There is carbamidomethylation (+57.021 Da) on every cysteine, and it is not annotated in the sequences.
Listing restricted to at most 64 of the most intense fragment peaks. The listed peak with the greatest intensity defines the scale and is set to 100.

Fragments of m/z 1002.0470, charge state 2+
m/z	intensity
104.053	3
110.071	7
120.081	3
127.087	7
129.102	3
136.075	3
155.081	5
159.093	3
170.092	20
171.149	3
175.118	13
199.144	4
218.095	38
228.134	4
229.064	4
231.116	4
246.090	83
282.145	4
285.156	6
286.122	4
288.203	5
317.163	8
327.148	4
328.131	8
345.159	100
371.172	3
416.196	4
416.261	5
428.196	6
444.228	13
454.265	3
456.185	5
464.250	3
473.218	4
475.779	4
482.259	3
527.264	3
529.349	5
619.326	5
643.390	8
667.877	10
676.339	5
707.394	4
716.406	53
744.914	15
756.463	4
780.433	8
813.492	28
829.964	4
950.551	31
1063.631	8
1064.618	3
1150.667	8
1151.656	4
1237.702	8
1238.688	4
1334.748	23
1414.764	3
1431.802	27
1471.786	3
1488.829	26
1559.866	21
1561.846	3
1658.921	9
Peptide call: NMVVAGPPSSLHGLNLQLR, near certain, 99%
Mods: none; Theoretical neutral mass: 2002.0782 Da; Error: +0.6 ppm; Backbone bonds with an ion: 17 of 18; Protein: Fatty acid synthase subunit beta (cel-2, V5IMJ4); Protein positions: 388-406; Organism: Neurospora crassa
Assignments:
m/z 104.053: Imm-M
m/z 110.071: Imm-H
m/z 127.087: int GP-CO
m/z 155.081: int GP
m/z 171.149: int VV-CO
m/z 175.118: y1
m/z 199.144: int VV
m/z 218.095: a2
m/z 228.134: int LN
m/z 229.064: b2-NH3
m/z 231.116: int MV
m/z 246.090: b2
m/z 282.145: int PPS
m/z 285.156: int GLN
m/z 288.203: y2
m/z 317.163: a3
m/z 327.148: b3-H2O
m/z 328.131: b3-NH3
m/z 345.159: b3
m/z 416.261: y3
m/z 444.228: b4
m/z 482.259: int PPSSL
m/z 529.349: y4
m/z 643.390: y5
m/z 667.877: y12^2+
m/z 707.394: y13-H2O^2+
m/z 716.406: y13^2+
m/z 744.914: y14^2+
m/z 756.463: y6
m/z 780.433: y15^2+
m/z 813.492: y7
m/z 829.964: y16^2+
m/z 950.551: y8
m/z 1063.631: y9
m/z 1150.667: y10
m/z 1237.702: y11
m/z 1334.748: y12
m/z 1414.764: y13-NH3
m/z 1431.802: y13
m/z 1471.786: y14-NH3
m/z 1488.829: y14
m/z 1559.866: y15
m/z 1658.921: y16

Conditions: This sample is of Neurospora crassa origin. Recorded for this sample: strain: FGSC 2489; genotype: wild type; medium: Vogel's salts, pre-grown on 2% sucrose; treatment: glucomannodextrins; dose: 2 mM; time: 2 minute. The protein sample was treated with trypsin for digestion. Acquired on Q Exactive.